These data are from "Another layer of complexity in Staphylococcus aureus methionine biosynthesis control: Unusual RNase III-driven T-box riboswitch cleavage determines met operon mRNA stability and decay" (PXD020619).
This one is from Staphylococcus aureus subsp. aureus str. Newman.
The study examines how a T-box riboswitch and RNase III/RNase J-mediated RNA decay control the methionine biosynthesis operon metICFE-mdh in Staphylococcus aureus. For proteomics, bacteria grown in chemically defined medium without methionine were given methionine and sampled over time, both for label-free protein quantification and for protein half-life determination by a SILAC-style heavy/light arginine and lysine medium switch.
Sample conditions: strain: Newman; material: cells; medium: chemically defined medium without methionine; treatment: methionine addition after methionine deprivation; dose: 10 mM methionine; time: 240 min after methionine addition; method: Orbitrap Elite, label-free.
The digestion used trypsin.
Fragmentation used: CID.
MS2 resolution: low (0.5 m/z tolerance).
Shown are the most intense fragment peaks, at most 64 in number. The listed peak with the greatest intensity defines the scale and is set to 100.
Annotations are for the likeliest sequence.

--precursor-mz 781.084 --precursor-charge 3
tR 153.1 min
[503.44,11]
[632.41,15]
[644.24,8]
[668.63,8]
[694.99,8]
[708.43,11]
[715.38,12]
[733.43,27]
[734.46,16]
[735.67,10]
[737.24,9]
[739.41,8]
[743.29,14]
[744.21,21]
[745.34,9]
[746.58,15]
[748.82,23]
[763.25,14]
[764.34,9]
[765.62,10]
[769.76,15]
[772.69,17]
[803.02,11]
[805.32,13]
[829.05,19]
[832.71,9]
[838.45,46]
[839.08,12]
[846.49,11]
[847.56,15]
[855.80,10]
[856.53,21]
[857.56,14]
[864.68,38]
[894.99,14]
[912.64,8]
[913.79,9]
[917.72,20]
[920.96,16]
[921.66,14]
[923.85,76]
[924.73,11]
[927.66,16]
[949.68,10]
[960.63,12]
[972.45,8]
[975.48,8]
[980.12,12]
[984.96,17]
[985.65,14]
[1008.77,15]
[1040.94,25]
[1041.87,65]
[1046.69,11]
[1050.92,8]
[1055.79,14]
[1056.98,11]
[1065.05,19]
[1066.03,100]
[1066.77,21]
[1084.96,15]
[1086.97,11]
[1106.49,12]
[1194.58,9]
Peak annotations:
m/z 503.44: y4
m/z 632.41: y5 +E
m/z 733.43: y6 +T
m/z 917.72: y8 +AI
m/z 644.24: y11 2+ +LQQ
m/z 856.53: b8
m/z 855.80: b16 2+
m/z 838.45: b8-H2O
m/z 846.49: y7 or b16-H2O 2+
m/z 734.46: y6 M+1
m/z 857.56: b8 M+1
Peptide matches:
1) [Carbamidomethyl]-GVTVEEAIAQLQQAITEQLSR [60%]
2) something unlisted [40%]